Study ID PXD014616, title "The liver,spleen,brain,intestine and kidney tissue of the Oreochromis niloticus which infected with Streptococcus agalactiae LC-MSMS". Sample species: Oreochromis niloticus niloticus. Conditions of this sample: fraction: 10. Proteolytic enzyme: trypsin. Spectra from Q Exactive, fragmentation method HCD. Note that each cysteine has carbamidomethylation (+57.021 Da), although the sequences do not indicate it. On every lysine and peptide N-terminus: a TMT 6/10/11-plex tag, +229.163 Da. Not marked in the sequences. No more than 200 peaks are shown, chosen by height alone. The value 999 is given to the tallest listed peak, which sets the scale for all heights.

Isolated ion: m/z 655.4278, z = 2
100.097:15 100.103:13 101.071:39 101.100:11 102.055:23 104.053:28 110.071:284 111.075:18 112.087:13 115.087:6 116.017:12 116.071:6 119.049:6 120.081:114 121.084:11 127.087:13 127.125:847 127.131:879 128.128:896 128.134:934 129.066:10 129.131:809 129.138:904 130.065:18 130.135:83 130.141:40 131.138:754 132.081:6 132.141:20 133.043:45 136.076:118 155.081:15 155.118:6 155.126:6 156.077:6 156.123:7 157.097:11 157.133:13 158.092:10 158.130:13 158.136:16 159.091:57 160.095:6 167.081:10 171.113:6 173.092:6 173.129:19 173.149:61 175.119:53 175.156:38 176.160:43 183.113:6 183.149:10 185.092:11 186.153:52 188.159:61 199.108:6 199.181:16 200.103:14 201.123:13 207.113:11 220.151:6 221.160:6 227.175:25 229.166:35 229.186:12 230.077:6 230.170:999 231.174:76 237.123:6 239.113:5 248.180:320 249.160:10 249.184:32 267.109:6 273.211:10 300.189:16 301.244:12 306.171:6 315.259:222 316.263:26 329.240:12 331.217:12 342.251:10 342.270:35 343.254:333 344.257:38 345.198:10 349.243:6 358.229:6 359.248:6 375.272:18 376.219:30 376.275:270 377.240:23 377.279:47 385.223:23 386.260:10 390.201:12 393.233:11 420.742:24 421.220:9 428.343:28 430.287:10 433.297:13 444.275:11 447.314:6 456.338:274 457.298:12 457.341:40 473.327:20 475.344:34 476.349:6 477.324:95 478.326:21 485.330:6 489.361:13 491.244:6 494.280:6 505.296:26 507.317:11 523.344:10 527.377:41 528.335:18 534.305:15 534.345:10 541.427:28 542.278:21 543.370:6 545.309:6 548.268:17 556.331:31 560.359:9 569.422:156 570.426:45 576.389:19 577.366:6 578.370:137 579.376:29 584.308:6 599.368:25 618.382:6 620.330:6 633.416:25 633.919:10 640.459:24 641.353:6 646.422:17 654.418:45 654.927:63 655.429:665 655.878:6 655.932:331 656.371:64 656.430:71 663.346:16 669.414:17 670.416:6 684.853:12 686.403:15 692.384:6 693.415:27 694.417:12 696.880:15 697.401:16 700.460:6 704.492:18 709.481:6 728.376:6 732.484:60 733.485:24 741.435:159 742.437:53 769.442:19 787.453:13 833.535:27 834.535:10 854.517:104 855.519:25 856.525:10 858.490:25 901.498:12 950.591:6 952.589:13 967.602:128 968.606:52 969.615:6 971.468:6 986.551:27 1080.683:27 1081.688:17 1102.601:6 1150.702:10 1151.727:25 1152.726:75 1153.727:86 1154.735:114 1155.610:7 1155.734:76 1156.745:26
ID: ILLYTTK
Est. probability: 99%
Precursor error: -0.9 ppm; Backbone bonds with an ion: 6 of 6; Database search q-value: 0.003; Protein: Scinderin like a (scinla, A0A669CPR6); Location: 43-49; Species: Oreochromis niloticus; Observed mass: 1308.841 Da; Specificity: one end was not made by the enzyme; Stretches of unproven order: none
Fragment matches: 376.275 y1, 477.324 y2, 578.370 y3, 741.435 y4, 854.517 y5, 967.602 y6, 343.254 b1, 456.338 b2, 569.422 b3, 732.484 b4, 833.535 b5, 359.248 y1-NH3, 560.359 y3-H2O, 315.259 a1, 428.343 a2, 541.427 a3, 704.492 a4, 646.422 prec-H2O^2, 655.429 prec^2, 136.076 imm Y, 230.170 whole tag, 127.125 reporter, 127.131 reporter, 128.128 reporter, 128.134 reporter, 129.131 reporter, 129.138 reporter, 130.135 reporter, 130.141 reporter, 131.138 reporter, 132.141 reporter iso1, 231.174 whole tag iso1, 316.263 a1 iso1, 344.257 b1 iso1, 377.279 y1 iso1, 457.341 b2 iso1, 478.326 y2 iso1, 570.426 b3 iso1, 579.376 y3 iso1, 655.932 prec^2 iso1, 656.430 prec^2 iso2, 733.485 b4 iso1, 742.437 y4 iso1, 834.535 b5 iso1, 855.519 y5 iso1, 856.525 y5 iso2, 968.606 y6 iso1, 969.615 y6 iso2